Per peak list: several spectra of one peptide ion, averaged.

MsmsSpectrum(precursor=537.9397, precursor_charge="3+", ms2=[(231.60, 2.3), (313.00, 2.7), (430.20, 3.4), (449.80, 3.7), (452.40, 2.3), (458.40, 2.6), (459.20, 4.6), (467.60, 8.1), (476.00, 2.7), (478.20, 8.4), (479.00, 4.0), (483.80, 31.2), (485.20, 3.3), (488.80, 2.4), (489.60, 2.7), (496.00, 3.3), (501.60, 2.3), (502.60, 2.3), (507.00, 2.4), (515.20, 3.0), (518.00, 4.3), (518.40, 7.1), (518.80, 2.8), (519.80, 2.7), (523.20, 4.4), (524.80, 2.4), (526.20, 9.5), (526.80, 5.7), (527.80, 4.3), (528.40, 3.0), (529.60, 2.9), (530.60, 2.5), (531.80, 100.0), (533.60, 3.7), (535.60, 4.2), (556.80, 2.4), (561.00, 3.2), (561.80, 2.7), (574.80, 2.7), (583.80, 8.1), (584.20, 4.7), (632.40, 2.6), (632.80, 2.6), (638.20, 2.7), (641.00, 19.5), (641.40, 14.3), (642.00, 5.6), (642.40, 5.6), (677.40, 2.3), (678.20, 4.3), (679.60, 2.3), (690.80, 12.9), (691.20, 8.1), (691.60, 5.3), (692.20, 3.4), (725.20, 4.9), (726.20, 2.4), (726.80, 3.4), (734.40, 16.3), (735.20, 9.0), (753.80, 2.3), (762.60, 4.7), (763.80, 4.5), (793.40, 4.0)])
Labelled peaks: 430.20 [y4] | 467.60 [b9++] | 531.80 [p-H2O+++] | 583.80 [y10++] | 641.00 [b12++ or y11++] | 690.80 [y12++] | 691.20 [b7] | 734.40 [y13++] | 793.40 [y7]
Suggested sequence: SGSVDMNKDFTVIAK [very strong]
Elemental formula: C69H114N18O24S | Theoretical neutral mass: 1610.7974 Da | Order taken from the database: S1-G2, V4-D5, M6-N7, F10-T11, V12-K15

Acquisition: The sample comes from Danio rerio. MS2 fragmentation method: CID. Fragment m/z values are accurate only to about 0.5.